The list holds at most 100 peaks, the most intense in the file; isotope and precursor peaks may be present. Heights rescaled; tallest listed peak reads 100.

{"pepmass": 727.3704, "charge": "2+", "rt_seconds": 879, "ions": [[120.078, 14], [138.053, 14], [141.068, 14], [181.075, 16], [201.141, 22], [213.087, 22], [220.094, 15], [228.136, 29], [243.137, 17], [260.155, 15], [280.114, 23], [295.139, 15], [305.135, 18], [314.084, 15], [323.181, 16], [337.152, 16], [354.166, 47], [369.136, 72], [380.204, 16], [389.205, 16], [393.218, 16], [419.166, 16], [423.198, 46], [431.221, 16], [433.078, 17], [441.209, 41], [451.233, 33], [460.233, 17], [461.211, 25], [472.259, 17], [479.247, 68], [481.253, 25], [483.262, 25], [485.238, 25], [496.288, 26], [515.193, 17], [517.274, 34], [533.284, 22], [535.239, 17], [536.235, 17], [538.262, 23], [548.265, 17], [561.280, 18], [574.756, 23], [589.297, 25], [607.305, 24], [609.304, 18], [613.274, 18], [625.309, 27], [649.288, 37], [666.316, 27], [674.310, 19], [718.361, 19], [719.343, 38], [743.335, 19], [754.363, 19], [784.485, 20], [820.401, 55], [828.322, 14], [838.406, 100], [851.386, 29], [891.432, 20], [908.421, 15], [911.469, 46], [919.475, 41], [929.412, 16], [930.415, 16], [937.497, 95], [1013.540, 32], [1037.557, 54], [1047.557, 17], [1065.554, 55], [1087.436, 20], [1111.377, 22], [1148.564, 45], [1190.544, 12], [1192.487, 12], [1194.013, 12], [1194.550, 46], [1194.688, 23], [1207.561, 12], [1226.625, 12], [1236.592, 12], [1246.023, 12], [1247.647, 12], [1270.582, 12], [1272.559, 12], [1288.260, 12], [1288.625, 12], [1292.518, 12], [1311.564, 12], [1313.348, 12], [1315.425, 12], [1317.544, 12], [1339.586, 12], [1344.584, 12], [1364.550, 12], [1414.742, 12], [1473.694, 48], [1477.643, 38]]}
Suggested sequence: SPGAQPAGATVQEQL, 0.99
PTMs: none
Formula: C61H100N18O23
Calculated mass: 1452.7209 Da
Mass error: +3.7 ppm
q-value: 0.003
Protein's organism: Homo sapiens
Precursor neutral mass: 1452.726 Da
Order not fixed by the main ion series: S1-Q5, A9-T10, Q14-L15
Annotated peaks:
y2-NH3+ 243.137
y2+ 260.155
b4-H2O+ 295.139
y3+ 389.205
b5-H2O+ 423.198
b5+ 441.209
internal PGAQP 451.233
internal VQEQ 485.238
y4+ 517.274
b6+ 538.262
b7+ 609.304
b8-NH3+ 649.288
b8+ 666.316
p-H2O++ 718.361
b9-H2O+ 719.343
b10-H2O+ 820.401
b10+ 838.406
b11-H2O+ 919.475
b11+ 937.497
y10+ 1013.540
b12-H2O+ 1047.557
b12+ 1065.554
b13+ 1194.550

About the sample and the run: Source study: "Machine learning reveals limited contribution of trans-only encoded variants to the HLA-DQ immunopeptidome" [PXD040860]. Source organism: Homo sapiens. Sample conditions: run type: fraction series; strain: IHW09013; material: HLA-homozygous B lymphoblastoid cells; medium: RPMI with 15% fetal bovine serum and sodium pyruvate; extract: HLA-DQ-bound peptides (SPVL3 antibody affinity eluate); fraction: RP-HPLC fraction 18. The spectra come from peptides that were not subjected to protease digestion. Spectrometer: TripleTOF 5600.